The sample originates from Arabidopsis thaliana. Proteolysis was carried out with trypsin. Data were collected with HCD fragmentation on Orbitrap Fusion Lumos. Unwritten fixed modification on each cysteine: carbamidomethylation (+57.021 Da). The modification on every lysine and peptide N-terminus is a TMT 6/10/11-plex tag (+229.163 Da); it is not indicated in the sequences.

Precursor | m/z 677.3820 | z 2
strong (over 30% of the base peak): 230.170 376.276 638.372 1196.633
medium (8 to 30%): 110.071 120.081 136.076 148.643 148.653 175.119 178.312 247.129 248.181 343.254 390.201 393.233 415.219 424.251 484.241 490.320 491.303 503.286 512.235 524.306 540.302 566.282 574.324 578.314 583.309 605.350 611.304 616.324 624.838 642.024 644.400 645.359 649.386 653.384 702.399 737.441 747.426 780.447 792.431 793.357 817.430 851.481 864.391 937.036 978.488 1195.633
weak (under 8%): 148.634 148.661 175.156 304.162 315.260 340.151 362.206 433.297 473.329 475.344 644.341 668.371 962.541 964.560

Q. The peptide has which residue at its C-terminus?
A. Lysine, symbol K.

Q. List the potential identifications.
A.
1. CLAAFADK (0.99)

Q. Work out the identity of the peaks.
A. 376.28 = y1+, 491.30 = y2+, 780.45 = y5+, 851.48 = y6+, 964.56 = y7+, 390.20 = b1+, 503.29 = b2+, 574.32 = b3+, 645.36 = b4+, 792.43 = b5+, 978.49 = b7+, 362.21 = a1+, 668.37 = precursor-H2O++, 120.08 = immonium F, 230.17 = intact tag

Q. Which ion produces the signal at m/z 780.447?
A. The identity of the m/z 780.447 peak is y5+: the last 5 residues (AFADK), charge 1+.